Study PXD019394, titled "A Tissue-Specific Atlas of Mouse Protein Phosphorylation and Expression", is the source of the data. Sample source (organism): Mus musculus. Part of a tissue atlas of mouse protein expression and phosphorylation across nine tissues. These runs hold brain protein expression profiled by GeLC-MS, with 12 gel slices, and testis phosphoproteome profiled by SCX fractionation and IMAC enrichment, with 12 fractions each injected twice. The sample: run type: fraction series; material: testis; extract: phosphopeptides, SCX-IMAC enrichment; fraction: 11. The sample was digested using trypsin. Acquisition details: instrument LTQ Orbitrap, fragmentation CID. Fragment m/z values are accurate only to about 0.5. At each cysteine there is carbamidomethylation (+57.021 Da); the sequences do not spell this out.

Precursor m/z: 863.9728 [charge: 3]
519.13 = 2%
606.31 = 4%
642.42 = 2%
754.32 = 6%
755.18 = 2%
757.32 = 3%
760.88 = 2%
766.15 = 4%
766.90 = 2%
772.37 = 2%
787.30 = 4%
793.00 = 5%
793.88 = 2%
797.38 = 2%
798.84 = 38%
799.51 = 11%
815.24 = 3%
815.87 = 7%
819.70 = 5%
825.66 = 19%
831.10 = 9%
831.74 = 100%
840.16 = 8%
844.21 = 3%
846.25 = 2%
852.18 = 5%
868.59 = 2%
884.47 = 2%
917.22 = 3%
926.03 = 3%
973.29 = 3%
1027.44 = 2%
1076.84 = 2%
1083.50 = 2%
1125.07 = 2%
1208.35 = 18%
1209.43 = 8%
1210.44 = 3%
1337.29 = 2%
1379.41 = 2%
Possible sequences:
  IVKGEDDYYT[+79.9663]DGEES[+79.9663]S[+79.9663]DDGKK (40%)
  IVKGEDDYY[+79.9663]TDGEES[+79.9663]S[+79.9663]DDGKK (5%)
  something unlisted (55%)
These differ only in where the modification sits.
Measured neutral mass: 2588.897 Da
Explained peaks, assuming the first:
519.13 = 2% [?]
606.31 = 4% [?]
642.42 = 2% [b6]
754.32 = 6% [y12++]
755.18 = 2% [?]
757.32 = 3% [b7]
760.88 = 2% [?]
766.15 = 4% [?]
766.90 = 2% [?]
772.37 = 2% [?]
787.30 = 4% [?]
793.00 = 5% [?]
793.88 = 2% [?]
797.38 = 2% [?]
798.84 = 38% [b14-H3PO4++]
799.51 = 11% [?]
815.24 = 3% [?]
815.87 = 7% [?]
819.70 = 5% [?]
825.66 = 19% [?]
831.10 = 9% [?]
831.74 = 100% [parent-H3PO4+++]
840.16 = 8% [?]
844.21 = 3% [?]
846.25 = 2% [?]
852.18 = 5% [?]
868.59 = 2% [y14-H3PO4++]
884.47 = 2% [?]
917.22 = 3% [y14++]
926.03 = 3% [y15-H3PO4++]
973.29 = 3% [?]
1027.44 = 2% [?]
1076.84 = 2% [?]
1083.50 = 2% [b9]
1125.07 = 2% [?]
1208.35 = 18% [?]
1209.43 = 8% [?]
1210.44 = 3% [?]
1337.29 = 2% [?]
1379.41 = 2% [b11]